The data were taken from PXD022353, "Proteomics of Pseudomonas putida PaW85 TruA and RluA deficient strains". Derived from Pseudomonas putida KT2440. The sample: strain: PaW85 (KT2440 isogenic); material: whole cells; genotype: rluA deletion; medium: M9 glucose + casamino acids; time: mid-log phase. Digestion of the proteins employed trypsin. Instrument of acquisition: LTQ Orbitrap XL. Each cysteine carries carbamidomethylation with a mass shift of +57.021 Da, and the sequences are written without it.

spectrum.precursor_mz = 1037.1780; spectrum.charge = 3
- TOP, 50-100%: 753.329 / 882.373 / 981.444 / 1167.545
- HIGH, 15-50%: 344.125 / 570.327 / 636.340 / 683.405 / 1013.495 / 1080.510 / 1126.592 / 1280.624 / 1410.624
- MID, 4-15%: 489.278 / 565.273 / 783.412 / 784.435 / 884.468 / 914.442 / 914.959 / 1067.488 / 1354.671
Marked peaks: y4 at 489.278 | y5 +F at 636.340 | y6 +F at 783.412 | y7 +T at 884.468 | y8 +E at 1013.495 | y9 +L at 1126.592 | b9 at 1067.488 | b12 +PMD at 1410.624 | PMD internal at 344.125
ID: VVLFNDDYTPMDFVVEVLETFFSLNR (prob. 0.90)
Modifications: none; Formula: C145H213N31O43S; Calculated mass: 3108.5154 Da; Error: -1.0 ppm; Matched intensity: 25%; Cleavages seen: 8 of 25; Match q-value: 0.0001; Protein: ATP-dependent Clp protease adapter protein ClpS (clpS, Q88FS4); Protein positions: 43-68; Taxon: Pseudomonas putida; Order taken from the database: V1-T9, P10-D12, F13-V17, S23-R26